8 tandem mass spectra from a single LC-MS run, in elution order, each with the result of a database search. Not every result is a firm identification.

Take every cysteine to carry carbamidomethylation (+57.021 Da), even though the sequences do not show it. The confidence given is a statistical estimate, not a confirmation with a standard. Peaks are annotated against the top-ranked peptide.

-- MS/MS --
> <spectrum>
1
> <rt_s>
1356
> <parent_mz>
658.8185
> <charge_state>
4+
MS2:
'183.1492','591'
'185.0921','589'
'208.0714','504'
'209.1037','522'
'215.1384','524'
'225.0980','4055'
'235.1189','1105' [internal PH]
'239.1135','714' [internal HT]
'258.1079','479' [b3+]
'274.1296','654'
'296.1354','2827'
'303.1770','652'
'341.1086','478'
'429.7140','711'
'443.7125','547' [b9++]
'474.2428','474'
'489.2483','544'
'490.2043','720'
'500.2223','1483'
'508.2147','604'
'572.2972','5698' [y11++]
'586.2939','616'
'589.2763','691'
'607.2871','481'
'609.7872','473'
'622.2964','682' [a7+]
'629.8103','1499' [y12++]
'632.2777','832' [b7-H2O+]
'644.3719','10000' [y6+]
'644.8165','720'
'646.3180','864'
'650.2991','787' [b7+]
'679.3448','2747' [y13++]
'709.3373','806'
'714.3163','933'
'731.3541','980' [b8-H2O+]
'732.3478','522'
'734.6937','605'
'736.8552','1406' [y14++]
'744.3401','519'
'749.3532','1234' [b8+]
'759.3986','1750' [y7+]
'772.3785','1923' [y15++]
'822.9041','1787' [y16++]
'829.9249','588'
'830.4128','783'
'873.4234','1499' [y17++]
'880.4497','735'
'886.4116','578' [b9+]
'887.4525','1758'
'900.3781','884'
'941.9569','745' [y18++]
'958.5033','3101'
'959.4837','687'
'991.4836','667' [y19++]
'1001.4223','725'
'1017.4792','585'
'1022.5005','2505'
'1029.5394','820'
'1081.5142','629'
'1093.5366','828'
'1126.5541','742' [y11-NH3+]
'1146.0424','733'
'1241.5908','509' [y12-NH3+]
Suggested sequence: AADGPHTVHTTADVDGNGRDPATSIR selected as M+1, 99%

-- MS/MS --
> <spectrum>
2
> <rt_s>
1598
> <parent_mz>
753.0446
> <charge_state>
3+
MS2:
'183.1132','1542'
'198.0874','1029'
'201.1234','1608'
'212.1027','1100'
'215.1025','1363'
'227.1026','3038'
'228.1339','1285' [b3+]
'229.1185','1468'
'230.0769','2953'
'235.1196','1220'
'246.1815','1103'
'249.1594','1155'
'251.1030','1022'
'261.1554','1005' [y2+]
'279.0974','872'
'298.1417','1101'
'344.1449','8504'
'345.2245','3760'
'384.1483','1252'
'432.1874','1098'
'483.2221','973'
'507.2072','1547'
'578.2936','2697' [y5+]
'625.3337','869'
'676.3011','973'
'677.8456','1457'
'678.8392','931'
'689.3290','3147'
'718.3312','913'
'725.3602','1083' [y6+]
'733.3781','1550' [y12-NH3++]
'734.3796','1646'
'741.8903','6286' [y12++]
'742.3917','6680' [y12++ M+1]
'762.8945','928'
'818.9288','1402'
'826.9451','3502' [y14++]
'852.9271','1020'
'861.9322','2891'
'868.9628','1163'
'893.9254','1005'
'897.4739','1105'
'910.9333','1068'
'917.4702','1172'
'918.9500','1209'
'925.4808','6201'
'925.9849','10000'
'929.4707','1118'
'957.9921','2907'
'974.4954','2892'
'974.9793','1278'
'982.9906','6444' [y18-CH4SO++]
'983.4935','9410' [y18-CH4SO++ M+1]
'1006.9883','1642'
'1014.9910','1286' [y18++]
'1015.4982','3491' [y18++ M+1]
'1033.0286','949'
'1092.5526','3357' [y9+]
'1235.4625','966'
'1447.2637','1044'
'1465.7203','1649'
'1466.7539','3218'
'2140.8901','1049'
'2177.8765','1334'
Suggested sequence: GAVDGGM(ox)AVPHRPNRFPGYNK selected as M+1, 90%

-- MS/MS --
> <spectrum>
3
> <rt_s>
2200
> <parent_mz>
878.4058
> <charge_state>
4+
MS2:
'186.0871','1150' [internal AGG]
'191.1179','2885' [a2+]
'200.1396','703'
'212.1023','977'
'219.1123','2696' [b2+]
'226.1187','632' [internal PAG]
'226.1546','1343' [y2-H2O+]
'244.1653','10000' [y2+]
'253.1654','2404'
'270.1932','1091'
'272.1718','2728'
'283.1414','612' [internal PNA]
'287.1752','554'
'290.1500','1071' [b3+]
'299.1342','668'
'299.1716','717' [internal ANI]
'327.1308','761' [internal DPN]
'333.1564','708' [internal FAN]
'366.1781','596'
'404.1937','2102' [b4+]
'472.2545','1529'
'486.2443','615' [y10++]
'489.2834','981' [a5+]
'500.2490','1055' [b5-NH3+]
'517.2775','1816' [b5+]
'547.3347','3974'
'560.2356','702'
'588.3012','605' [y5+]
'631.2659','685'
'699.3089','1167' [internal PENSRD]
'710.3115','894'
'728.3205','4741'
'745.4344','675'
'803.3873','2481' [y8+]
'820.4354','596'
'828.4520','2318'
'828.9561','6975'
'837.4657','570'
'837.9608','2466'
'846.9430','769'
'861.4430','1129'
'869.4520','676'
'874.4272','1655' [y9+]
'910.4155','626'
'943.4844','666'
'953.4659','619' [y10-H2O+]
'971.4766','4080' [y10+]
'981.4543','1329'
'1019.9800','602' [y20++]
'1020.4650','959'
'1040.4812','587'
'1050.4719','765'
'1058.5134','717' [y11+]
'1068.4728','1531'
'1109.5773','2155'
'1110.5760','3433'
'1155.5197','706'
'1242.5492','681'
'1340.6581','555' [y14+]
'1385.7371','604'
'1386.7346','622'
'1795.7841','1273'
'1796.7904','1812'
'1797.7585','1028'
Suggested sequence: AFANIYGTANGESSSPENSRDPNASPAGGTQTDPK selected as M+2, 75%; AFANIYGTAN(deam)GESSSPENSRDPNASPAGGTQTDPK selected as M+1, 10%
Deamidation and a 13C precursor both add about 1 Da.

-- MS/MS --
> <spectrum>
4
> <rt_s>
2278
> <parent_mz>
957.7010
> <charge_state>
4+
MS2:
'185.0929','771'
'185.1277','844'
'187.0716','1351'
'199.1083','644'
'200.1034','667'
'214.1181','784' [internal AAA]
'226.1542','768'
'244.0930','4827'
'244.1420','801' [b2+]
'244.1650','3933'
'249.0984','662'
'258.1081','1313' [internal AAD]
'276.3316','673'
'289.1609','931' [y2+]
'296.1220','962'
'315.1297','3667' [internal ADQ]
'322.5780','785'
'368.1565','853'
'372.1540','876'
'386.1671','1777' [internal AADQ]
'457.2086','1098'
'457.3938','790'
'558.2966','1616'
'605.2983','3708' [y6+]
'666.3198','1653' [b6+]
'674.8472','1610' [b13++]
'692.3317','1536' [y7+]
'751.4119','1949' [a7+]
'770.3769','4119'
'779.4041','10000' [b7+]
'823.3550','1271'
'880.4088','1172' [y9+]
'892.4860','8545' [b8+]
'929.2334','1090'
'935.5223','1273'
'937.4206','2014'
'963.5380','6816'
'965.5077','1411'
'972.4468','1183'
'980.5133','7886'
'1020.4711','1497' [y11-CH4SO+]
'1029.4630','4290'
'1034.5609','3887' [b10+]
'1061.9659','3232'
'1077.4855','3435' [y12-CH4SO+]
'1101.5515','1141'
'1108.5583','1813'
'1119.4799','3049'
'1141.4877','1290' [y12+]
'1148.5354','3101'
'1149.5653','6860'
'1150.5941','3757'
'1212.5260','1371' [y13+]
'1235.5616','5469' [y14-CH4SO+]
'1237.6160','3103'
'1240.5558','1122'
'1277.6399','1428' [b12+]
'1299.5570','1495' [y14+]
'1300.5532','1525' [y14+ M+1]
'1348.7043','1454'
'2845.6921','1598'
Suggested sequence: SRYGTTILAADQAAAVDPTAGSQSGHSAGM(ox)GSTSGSTANR selected as M+2, 80%; SRYGTTILAADQAAAVDPTAGSQ(deam)SGHSAGM(ox)GSTSGSTANR selected as M+1, 10%
Deamidation and a 13C precursor both add about 1 Da.

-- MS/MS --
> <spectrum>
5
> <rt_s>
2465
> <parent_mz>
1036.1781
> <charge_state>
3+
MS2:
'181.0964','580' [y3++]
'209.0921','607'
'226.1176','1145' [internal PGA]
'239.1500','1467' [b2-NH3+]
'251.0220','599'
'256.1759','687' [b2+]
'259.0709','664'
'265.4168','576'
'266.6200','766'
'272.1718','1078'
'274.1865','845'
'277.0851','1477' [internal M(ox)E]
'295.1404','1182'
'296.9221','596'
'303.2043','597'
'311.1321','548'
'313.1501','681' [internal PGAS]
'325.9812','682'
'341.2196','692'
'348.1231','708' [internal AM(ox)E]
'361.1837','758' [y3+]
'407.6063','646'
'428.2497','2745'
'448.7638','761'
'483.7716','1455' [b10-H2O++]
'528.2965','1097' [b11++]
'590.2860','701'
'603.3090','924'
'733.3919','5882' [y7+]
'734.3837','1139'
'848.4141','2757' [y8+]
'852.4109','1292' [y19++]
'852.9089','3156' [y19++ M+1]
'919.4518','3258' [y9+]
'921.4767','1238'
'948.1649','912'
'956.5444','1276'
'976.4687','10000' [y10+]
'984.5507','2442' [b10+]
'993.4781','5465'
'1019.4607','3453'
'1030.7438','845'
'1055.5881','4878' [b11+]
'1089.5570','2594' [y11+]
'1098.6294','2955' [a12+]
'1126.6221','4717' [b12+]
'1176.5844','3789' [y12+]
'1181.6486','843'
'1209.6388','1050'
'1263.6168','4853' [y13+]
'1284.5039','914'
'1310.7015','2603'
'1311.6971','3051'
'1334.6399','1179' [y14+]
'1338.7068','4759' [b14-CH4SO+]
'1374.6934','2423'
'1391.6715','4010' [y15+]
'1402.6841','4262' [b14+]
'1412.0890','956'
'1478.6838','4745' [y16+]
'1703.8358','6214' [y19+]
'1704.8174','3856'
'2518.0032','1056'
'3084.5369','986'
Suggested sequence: VRPTVTGTTAAAM(ox)EPGASGASSLGADSLTAADR selected as M+1, 99%

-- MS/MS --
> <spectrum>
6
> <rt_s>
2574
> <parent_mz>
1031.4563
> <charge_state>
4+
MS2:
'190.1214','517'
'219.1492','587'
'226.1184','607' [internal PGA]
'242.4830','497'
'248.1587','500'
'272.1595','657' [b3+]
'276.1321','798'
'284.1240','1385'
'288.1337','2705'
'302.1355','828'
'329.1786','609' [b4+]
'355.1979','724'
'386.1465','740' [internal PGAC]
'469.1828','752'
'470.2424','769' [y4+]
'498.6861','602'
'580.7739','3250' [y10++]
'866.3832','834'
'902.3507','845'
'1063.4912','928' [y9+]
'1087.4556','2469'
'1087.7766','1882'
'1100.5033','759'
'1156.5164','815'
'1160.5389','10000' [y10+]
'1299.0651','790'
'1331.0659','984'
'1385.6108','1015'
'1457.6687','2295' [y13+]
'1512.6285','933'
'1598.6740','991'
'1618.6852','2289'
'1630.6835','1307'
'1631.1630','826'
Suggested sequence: TAVGEGTFVPGACTIHEAYAM(ox)AHDCPAEPPAQCHASHR selected as M+3, 60%

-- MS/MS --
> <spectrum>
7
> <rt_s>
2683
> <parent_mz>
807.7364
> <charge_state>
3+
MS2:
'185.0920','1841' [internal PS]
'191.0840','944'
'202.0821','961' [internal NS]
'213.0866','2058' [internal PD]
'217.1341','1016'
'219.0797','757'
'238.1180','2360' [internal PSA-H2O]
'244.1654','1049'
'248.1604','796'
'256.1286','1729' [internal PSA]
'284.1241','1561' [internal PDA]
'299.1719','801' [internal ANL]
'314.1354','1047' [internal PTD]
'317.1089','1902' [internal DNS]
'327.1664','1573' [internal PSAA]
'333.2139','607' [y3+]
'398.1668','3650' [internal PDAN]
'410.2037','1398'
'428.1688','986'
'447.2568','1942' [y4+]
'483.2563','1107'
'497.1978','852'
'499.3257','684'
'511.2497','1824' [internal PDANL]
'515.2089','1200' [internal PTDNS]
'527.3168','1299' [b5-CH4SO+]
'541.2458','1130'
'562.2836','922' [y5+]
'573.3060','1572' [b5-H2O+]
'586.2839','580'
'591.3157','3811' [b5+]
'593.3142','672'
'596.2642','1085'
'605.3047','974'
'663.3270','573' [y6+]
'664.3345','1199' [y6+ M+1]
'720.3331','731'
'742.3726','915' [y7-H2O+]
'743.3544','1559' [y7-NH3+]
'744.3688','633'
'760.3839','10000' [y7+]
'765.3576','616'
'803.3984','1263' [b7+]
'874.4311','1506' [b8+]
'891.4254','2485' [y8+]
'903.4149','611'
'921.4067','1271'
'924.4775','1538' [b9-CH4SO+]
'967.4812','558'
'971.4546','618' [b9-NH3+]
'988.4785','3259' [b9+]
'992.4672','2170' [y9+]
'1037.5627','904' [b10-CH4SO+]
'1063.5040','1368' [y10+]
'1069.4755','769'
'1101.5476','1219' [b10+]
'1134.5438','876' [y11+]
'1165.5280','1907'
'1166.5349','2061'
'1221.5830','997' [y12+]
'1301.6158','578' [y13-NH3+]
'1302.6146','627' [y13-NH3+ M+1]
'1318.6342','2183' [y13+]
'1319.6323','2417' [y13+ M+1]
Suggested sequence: KM(ox)TTLPDANLPSAATMPTDNSVK selected as M+2, 99%

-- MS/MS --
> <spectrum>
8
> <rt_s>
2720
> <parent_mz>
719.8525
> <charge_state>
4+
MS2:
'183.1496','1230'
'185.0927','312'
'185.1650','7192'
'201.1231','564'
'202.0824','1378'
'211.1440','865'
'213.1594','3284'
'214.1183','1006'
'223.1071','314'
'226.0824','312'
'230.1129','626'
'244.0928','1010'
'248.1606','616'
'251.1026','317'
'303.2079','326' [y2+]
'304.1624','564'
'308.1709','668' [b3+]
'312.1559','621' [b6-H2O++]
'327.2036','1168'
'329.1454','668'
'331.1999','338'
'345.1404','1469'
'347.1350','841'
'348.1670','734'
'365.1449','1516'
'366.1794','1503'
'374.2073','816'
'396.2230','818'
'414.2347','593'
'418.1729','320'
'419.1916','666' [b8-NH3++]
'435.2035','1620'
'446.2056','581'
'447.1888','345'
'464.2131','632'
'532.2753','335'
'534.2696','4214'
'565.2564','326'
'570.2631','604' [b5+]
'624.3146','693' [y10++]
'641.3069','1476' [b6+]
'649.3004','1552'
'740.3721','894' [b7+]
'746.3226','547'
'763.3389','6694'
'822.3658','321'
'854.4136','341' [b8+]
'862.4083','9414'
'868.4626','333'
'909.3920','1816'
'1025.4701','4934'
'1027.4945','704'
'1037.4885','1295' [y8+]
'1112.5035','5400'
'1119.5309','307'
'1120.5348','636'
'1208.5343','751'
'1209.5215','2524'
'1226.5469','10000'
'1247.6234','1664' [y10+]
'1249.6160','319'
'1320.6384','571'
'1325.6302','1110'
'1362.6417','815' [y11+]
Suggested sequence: VAHFDAVNETTVTQDPISEQMVCRK selected as M+1, 90%

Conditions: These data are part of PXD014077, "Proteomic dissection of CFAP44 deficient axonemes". The material is from Leishmania mexicana MHOM/GT/2001/U1103. Conditions of this sample: strain: MHOM/GT/2001/U1103 Cas9 T7; material: flagellar skeletons (axonemes) of promastigotes; genotype: parental (Cas9 T7); extract: detergent- and salt-insoluble flagellar skeleton fraction. Proteolytic enzyme: trypsin. Instrument used: Q Exactive. Fragmentation used: HCD.